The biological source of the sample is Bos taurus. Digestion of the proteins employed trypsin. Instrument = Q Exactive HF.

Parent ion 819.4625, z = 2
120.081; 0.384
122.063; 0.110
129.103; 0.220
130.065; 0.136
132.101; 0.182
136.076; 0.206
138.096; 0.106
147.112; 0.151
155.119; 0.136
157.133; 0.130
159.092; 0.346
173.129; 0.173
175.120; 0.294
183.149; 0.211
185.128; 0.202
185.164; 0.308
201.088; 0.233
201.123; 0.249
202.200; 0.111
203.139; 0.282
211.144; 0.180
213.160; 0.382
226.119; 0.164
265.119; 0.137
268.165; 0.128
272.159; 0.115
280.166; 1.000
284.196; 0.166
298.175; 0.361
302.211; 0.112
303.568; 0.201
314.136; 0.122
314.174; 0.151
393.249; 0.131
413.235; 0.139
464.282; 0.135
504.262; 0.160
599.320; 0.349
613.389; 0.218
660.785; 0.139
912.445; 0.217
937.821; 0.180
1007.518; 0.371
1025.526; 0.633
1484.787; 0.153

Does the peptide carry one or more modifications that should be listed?
No.

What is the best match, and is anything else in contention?
* VLAEWPDTLPLSLAL [99%]

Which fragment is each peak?
ion	m/z
y1	132.10
W immonium	159.09
y2-H2O	185.13
a2	185.16
y2	203.14
b2	213.16
int(SLA)	272.16
int(PLS-H2O)	280.17
b3	284.20
int(PLS)	298.18
int(PDT)	314.14
b4	413.24
b5	599.32
y6	613.39
b8	912.45
b9-H2O	1007.52
b9	1025.53

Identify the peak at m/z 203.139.
Peak at m/z 203.139, assigned y2: the last 2 residues (AL), charge 1+.

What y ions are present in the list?
y1, y2 and y6.

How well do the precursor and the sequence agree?
The m/z should be 819.4611 in theory, so the error is +1.7 ppm.